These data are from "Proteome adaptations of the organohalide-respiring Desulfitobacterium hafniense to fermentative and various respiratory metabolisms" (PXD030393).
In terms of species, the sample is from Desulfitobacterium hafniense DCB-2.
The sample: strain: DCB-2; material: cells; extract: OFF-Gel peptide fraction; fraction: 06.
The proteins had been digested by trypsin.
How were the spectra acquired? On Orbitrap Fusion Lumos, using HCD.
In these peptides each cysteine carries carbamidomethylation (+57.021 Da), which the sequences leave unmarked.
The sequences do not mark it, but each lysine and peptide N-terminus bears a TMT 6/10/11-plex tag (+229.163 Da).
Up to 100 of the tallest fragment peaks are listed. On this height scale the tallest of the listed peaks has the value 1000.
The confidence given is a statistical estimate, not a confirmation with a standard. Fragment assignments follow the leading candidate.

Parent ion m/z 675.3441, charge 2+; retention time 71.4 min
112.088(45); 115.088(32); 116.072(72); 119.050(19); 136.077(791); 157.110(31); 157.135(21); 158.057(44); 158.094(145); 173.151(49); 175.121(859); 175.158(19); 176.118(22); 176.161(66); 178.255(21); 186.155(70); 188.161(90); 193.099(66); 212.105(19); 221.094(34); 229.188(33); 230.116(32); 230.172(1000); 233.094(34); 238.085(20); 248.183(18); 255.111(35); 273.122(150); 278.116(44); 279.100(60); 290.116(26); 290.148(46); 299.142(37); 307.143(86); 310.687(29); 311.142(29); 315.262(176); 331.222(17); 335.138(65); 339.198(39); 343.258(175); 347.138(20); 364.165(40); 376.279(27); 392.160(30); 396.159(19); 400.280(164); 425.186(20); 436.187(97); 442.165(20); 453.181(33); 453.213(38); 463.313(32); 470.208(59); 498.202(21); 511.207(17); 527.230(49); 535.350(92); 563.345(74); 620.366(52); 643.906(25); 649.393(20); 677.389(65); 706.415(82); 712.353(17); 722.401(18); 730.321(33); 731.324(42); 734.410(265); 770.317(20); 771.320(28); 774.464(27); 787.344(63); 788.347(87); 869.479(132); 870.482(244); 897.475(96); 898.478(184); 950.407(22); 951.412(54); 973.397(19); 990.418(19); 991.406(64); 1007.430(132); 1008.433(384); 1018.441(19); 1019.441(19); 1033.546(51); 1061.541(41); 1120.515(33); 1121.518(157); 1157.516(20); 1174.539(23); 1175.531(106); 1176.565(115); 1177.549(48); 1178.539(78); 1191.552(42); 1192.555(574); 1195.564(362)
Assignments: y1 = 175.121, y2 = 290.148, y3 = 453.213, y6 = 730.321, y7 = 787.344, y8 = 950.407, y9 = 1007.430, b1 = 343.258, b2 = 400.280, b3 = 563.345, b4 = 620.366, b5 = 677.389, b6 = 734.410, b7 = 897.475, y1-H2O = 157.110, y1-NH3 = 158.094, y2-NH3 = 273.122, y3-NH3 = 436.187, y7-NH3 = 770.317, a1 = 315.262, a3 = 535.350, a5 = 649.393, a6 = 706.415, a7 = 869.479, internal GYG = 278.116, internal GYGG = 335.138, internal YYD = 442.165, immonium R-NH3 = 112.088, immonium Y = 136.077, whole tag = 230.172
Possible sequences:
  LGYGGGYYDR (0.99)
Calculated monoisotopic mass: 1348.6615 Da; Precursor mass error: +9.0 ppm; Cleavages seen: 9 of 9; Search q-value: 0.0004; Protein: 5-formyltetrahydrofolate cyclo-ligase (Dhaf_1395, B8G2D3); Location: 142-151; Observed mass: 1348.674 Da; Order not fixed by the main ion series: none